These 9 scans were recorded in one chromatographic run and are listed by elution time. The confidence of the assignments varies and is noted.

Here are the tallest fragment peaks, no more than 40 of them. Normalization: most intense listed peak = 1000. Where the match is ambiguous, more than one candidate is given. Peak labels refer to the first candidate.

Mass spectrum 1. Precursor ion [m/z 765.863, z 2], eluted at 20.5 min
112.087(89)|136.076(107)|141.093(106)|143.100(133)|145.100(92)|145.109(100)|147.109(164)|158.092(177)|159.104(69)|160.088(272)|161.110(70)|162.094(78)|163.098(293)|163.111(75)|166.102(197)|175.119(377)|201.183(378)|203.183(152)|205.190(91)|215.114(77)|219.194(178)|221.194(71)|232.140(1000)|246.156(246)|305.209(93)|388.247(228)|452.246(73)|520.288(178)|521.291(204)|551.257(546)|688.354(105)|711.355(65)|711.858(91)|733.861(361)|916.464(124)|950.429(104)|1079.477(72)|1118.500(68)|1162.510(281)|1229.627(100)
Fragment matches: 175.12 [y1], 232.14 [y2], 551.26 [y5], 950.43 [y9], 1079.48 [y10], 452.25 [b1], 158.09 [y1-NH3], 215.11 [y2-NH3], 688.35 [b4-CH4SO], 916.46 [b6-CH4SO], 733.86 [p-CH4SO(2+)], 112.09 [imm R-NH3]
Peptide call: (itraq8)-M(ox)Q(deam)GNIDFGDGR
Posterior probability: 85%
Close rivals: (itraq8)-M(ox)QGNIDFGDGR with an M+1 precursor 10%
Mods: an iTRAQ 8-plex tag on the N-terminus, oxidation on M1 and deamidation on Q2 | Calculated mass: 1529.7087 Da | Backbone bonds with an ion: 5 of 10 | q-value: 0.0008

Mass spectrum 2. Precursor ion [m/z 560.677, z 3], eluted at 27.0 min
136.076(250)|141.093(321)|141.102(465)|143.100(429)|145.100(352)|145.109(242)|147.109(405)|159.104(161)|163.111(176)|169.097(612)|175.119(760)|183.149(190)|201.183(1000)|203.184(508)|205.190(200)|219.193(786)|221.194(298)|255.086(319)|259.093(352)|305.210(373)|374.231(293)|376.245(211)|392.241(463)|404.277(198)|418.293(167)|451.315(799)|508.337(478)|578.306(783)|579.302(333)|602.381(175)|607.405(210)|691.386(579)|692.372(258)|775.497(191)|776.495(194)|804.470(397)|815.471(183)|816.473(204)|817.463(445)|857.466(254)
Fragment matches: 451.32 [y1], 508.34 [y2], 607.41 [y3], 775.50 [y5], 392.24 [b1], 578.31 [b3], 691.39 [b4], 804.47 [b5], 305.21 [intact tag], 776.50 [y5 isotope]
Peptide call: (itraq8)-SADILVPAVGK(itraq8) with an M+2 precursor
Posterior probability: 90%
Close rivals: none in contention
Mods: an iTRAQ 8-plex tag on the N-terminus and an iTRAQ 8-plex tag on K11 | Calculated mass: 1677.0286 Da | Backbone bonds with an ion: 8 of 10 | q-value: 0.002

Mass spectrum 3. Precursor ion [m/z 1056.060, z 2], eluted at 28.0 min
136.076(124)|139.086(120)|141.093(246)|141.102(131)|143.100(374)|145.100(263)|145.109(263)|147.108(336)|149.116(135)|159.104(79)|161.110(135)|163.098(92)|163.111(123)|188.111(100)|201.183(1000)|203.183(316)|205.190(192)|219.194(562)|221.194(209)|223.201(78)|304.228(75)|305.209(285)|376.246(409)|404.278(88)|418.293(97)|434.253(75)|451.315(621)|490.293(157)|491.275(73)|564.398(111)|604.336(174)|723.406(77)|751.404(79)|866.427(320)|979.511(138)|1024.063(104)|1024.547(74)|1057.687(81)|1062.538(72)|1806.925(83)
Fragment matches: 451.32 [y1], 564.40 [y2], 376.25 [b1], 490.29 [b2], 604.34 [b3], 751.40 [b4], 866.43 [b5], 979.51 [b6], 723.41 [a4], 136.08 [imm Y], 305.21 [intact tag]
Peptide call: (itraq8)-ANNFDLM(ox)YEQIK(itraq8) with an M+1 precursor
Posterior probability: 99%
Close rivals: none in contention
Mods: an iTRAQ 8-plex tag on the N-terminus, oxidation on M7 and an iTRAQ 8-plex tag on K12 | Calculated mass: 2109.1026 Da | Backbone bonds with an ion: 8 of 11 | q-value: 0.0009

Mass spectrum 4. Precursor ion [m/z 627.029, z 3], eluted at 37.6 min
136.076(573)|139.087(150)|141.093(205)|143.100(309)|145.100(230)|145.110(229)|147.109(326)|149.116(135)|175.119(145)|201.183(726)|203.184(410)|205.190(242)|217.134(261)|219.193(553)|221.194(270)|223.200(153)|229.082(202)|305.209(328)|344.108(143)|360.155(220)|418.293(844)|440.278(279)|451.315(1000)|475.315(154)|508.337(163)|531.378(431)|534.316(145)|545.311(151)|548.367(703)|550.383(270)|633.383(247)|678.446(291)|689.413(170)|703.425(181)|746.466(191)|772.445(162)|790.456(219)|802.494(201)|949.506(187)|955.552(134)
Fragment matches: 451.32 [y1], 418.29 [b1], 531.38 [b2], 678.45 [b3], 955.55 [b5], 136.08 [imm Y], 305.21 [intact tag]
Peptide call: (itraq8)-LIFYNLTEEK(itraq8) with an M+1 precursor
Posterior probability: 98%
Close rivals: none in contention
Mods: an iTRAQ 8-plex tag on the N-terminus and an iTRAQ 8-plex tag on K10 | Calculated mass: 1877.0760 Da | Backbone bonds with an ion: 5 of 9 | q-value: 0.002

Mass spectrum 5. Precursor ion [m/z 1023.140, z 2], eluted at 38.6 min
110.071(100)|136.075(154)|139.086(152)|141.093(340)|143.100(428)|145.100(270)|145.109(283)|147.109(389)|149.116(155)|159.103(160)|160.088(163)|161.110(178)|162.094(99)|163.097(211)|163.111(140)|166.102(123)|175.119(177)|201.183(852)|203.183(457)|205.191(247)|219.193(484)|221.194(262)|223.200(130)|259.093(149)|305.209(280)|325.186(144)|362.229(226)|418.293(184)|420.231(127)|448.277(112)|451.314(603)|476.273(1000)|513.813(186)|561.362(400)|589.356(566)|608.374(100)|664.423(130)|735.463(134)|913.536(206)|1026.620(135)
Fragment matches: 451.31 [y1], 664.42 [y3], 735.46 [y4], 362.23 [b1], 476.27 [b2], 589.36 [b3], 913.54 [b6], 1026.62 [b7], 448.28 [a2], 561.36 [a3], 325.19 [int NIP], 608.37 [int PLNIVA], 305.21 [intact tag]
Peptide call: (itraq8)-GNIPLNIVAIANVK(itraq8) with an M+1 precursor
Posterior probability: 99%
Close rivals: none in contention
Mods: an iTRAQ 8-plex tag on the N-terminus and an iTRAQ 8-plex tag on K14 | Calculated mass: 2043.2666 Da | Backbone bonds with an ion: 8 of 13 | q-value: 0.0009

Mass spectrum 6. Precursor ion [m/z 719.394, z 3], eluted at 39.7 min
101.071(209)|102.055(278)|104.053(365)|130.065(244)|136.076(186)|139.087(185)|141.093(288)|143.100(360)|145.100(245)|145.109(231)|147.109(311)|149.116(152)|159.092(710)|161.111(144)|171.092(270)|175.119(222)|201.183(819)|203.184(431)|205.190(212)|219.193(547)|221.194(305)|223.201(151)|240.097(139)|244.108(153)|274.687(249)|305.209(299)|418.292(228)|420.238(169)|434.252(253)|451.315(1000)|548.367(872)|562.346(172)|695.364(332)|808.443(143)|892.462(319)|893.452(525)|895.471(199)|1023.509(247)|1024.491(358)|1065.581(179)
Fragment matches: 451.32 [y1], 548.37 [y2], 274.69 [y2(2+)], 420.24 [b1], 893.45 [b6], 1024.49 [b7], 101.07 [imm Q], 102.06 [imm E], 104.05 [imm M], 305.21 [intact tag]
Peptide call: (itraq8)-N(deam)SSLGEMIQ(deam)QLTPK(itraq8)
Posterior probability: 25%
Close rivals: (itraq8)-N(deam)SSLGEMIQQ(deam)LTPK(itraq8) 20%; (itraq8)-N(deam)SSLGEMIQQLTPK(itraq8) with an M+1 precursor 10%

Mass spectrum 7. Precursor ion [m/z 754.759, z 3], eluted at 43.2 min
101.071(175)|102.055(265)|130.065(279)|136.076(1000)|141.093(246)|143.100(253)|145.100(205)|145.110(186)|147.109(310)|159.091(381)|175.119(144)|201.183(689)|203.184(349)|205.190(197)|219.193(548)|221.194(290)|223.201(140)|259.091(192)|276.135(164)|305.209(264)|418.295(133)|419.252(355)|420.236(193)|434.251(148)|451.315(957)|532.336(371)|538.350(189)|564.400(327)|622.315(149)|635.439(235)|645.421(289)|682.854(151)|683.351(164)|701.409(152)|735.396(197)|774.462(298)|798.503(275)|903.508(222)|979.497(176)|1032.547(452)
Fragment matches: 451.32 [y1], 564.40 [y2], 635.44 [y3], 798.50 [y4], 419.25 [b1], 532.34 [b2], 645.42 [b3], 774.46 [b4], 903.51 [b5], 1032.55 [b6], 735.40 [y10-H2O(2+)], 259.09 [int EE], 276.14 [int FQ], 101.07 [imm Q], 102.06 [imm E], 136.08 [imm Y], 305.21 [intact tag]
Peptide call: (itraq8)-NILEEEFQGVYALK(itraq8) with an M+1 precursor
Posterior probability: 99%
Close rivals: none in contention
Mods: an iTRAQ 8-plex tag on the N-terminus and an iTRAQ 8-plex tag on K14 | Calculated mass: 2260.2565 Da | Backbone bonds with an ion: 10 of 13 | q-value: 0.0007

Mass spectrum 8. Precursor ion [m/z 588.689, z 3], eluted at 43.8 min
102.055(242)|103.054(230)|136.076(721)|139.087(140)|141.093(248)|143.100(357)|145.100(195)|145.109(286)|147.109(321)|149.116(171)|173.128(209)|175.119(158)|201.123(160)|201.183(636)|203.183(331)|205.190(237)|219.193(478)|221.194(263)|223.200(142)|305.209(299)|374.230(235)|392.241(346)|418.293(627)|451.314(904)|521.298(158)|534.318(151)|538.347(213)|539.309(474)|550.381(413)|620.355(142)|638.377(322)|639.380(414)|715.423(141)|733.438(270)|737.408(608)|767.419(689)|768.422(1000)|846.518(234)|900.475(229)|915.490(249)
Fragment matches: 451.31 [y1], 550.38 [y2], 418.29 [b1], 737.41 [b4], 900.48 [b5], 136.08 [imm Y], 305.21 [intact tag]
Peptide call: (itraq8)-IFGDYLSIVK(itraq8) with an M+1 precursor
Posterior probability: 99%
Close rivals: none in contention
Mods: an iTRAQ 8-plex tag on the N-terminus and an iTRAQ 8-plex tag on K10 | Calculated mass: 1762.0490 Da | Backbone bonds with an ion: 5 of 9 | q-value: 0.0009

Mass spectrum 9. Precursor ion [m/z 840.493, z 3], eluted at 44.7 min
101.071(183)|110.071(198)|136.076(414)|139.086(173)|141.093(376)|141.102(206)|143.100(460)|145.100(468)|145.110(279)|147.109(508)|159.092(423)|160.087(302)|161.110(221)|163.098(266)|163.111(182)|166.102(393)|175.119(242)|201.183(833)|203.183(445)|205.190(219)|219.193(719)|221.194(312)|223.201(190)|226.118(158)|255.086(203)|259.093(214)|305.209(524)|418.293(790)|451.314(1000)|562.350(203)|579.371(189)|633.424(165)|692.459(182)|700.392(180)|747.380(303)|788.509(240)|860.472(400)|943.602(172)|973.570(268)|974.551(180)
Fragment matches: 451.31 [y1], 579.37 [y2], 692.46 [y3], 747.38 [b4], 860.47 [b5], 973.57 [b6], 562.35 [y2-NH3], 788.51 [y4-NH3], 101.07 [imm Q], 159.09 [imm W], 305.21 [intact tag]
Peptide call: (itraq8)-GQEQLIQANLWQLIQK(itraq8) with an M+1 precursor
Posterior probability: 80%
Close rivals: none in contention

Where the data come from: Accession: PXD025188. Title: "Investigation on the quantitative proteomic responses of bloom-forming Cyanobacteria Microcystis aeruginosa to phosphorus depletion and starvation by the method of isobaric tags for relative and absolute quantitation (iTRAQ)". Derived from Microcystis aeruginosa. Conditions of this sample: strain: FACHB-905; material: cells; medium: BG-11 with varied phosphorus; time: 7 days; mixed conditions: phosphorus 5.4 mg/L (2 replicates), 0.054 mg/L (3 replicates), 0 mg/L (3 replicates); fraction: SCX fraction 5. Protease for the digest: trypsin. The mass spectrometer used was Q Exactive HF, with HCD as the fragmentation method.